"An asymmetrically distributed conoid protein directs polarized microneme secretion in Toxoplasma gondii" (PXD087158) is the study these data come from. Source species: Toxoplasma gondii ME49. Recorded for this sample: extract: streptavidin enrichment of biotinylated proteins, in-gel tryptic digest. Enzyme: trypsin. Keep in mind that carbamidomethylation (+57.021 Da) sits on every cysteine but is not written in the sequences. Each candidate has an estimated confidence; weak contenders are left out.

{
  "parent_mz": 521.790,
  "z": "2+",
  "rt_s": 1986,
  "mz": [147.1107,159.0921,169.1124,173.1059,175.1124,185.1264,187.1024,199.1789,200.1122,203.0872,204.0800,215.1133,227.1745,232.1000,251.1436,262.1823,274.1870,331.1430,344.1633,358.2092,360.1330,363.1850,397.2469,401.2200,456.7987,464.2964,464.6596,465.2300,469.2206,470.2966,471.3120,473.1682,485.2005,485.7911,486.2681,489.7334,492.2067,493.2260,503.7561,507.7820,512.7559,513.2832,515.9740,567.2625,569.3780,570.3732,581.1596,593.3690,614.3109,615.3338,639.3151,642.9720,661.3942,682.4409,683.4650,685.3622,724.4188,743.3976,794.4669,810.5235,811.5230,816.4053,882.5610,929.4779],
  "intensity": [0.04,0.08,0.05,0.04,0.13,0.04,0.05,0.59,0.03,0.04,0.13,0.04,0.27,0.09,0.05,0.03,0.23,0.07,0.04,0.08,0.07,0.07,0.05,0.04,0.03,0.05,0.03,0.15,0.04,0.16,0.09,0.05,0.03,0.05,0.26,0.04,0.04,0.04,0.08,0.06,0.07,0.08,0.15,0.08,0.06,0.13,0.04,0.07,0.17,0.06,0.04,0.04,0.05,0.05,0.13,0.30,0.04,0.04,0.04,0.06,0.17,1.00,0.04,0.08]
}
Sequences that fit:
1. LIMAQPDVR: confident, 99%
Modified residues: none
Formula: C45H79N13O13S
Matched intensity: 45%
From protein: Hsp70-Hsp90 organising protein (TGME49_252220, S8F7Q3)
Measured neutral mass: 1041.565 Da
Residues the ladder does not order: A4-Q5, P6-D7, V8-R9
Fragment assignments: y7 = 816.4053 | a2 = 199.1789 | y6 = 685.3622 | b2 = 227.1745 | y4 = 486.2681 | y2 = 274.1870 | precursor-17(2+) = 513.2832 | b3 = 358.2092 | y8 = 929.4779 | internal-MAQ = 331.1430